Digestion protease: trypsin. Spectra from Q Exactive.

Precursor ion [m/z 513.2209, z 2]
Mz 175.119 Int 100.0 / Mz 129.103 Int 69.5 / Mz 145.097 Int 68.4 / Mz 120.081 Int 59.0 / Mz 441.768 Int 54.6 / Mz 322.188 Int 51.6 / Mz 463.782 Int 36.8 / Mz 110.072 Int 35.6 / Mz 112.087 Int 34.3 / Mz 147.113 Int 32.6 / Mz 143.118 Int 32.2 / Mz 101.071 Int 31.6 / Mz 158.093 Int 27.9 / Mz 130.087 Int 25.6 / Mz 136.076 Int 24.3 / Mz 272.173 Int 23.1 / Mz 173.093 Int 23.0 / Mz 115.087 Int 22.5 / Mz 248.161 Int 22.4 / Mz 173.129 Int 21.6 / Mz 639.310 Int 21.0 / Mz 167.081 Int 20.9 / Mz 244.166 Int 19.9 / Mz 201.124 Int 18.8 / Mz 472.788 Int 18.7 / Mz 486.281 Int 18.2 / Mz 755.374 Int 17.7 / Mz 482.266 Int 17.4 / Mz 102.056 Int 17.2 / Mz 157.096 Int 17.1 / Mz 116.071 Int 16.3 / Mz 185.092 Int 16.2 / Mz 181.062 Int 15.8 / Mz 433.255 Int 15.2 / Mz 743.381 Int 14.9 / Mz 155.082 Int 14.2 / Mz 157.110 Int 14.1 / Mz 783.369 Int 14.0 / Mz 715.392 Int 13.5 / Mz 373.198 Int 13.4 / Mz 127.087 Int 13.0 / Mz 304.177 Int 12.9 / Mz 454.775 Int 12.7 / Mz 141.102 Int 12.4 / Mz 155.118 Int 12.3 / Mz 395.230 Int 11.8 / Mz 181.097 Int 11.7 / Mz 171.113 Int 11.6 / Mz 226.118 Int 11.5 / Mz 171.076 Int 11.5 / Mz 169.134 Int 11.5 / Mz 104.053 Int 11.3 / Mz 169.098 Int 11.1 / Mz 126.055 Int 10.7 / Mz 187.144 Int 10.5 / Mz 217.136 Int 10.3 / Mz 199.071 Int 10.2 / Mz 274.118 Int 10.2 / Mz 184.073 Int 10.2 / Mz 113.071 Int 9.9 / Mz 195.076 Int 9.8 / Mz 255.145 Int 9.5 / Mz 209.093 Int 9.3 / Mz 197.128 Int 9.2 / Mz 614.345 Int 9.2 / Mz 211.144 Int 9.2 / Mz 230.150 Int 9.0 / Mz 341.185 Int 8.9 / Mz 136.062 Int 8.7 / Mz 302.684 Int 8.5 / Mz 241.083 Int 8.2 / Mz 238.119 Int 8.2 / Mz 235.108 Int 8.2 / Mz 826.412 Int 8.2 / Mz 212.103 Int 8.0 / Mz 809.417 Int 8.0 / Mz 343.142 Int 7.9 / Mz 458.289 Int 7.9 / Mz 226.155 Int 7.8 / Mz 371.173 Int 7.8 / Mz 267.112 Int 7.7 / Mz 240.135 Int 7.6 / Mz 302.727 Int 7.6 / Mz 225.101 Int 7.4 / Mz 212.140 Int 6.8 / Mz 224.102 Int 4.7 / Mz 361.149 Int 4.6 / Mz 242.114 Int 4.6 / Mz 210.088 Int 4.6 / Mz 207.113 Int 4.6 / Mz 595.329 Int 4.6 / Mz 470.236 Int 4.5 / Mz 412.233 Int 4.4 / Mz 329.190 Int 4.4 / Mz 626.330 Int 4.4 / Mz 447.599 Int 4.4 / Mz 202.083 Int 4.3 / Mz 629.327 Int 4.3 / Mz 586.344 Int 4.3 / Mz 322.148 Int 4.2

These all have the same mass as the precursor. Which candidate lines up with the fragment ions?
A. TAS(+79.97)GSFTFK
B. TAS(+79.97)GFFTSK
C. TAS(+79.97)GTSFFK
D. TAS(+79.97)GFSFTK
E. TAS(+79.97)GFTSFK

TAS(+79.97)GFSFTK (D). How many b and y ions match? 4 for A, 4 for B, 3 for C, 6 for D and 4 for E.

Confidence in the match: 95%
Assigned peaks:
| m/z | ion |
|---|---|
| 120.081 | Imm-F |
| 129.103 | y1-H2O |
| 130.087 | y1-NH3 |
| 145.097 | a2 |
| 147.113 | y1 |
| 155.082 | b2-H2O |
| 173.093 | b2 |
| 230.150 | y2-H2O |
| 242.114 | b3-H3PO4 |
| 248.161 | y2 |
| 395.230 | y3 |
| 482.266 | y4 |
| 629.327 | y5 |
| 755.374 | y7-H3PO4 |
| 826.412 | y8-H3PO4 |